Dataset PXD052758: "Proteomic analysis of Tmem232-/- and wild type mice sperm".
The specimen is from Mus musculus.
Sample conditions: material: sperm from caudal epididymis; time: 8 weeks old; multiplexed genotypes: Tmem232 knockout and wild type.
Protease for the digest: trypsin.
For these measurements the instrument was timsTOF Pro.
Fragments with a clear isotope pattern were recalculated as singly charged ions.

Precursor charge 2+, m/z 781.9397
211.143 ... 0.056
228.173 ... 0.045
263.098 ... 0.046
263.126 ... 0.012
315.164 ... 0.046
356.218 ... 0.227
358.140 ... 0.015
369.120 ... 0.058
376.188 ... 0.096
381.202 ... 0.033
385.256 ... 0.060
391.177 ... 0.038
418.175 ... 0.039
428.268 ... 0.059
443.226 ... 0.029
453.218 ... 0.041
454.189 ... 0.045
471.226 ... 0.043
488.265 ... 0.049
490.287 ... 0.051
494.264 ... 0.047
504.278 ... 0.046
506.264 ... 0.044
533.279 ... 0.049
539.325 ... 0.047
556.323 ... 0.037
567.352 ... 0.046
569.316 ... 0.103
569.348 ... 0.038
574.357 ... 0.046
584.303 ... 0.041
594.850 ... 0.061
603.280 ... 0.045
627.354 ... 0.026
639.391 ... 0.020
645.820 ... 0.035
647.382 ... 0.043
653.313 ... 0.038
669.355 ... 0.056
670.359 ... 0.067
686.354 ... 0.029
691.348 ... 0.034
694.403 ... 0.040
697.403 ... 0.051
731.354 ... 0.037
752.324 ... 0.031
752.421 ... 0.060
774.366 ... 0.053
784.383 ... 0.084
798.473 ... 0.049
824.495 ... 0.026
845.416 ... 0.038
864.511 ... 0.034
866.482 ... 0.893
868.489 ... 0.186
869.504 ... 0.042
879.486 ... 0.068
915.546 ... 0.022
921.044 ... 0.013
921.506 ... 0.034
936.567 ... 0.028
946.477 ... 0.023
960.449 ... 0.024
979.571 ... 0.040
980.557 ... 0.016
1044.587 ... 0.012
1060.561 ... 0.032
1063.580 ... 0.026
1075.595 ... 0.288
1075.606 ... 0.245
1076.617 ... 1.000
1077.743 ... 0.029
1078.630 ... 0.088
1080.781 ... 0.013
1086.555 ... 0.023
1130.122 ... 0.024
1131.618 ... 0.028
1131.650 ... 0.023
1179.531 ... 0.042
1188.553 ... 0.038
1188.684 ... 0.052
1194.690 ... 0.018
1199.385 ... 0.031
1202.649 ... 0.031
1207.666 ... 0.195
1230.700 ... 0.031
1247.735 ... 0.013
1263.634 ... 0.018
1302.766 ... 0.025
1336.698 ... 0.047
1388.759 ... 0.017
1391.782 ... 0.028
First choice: LLEMPLPVTHSAVR (99%)
Mods: none; Elemental formula: C70H119N19O19S; Theoretical neutral mass: 1561.8650 Da; Bond coverage: 9 of 13; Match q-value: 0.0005; Source protein: Pregnancy zone protein (Pzp, Q61838); Protein positions: 1122-1135; Taxon: Mus musculus; Precursor neutral mass: 1561.865 Da; Termini: one end was not made by the enzyme
Fragment assignments: 569.316 = y5, 670.359 = y6, 866.482 = y8, 979.571 = y9, 490.287 = y9(2+), 1076.617 = y10, 1207.666 = y11, 1336.698 = y12, 356.218 = b3, 584.303 = b5, 697.403 = b6, 1131.618 = b10, 1388.759 = b13, 211.143 = int. PL, 358.140 = int. EMP, 471.226 = int. LEMP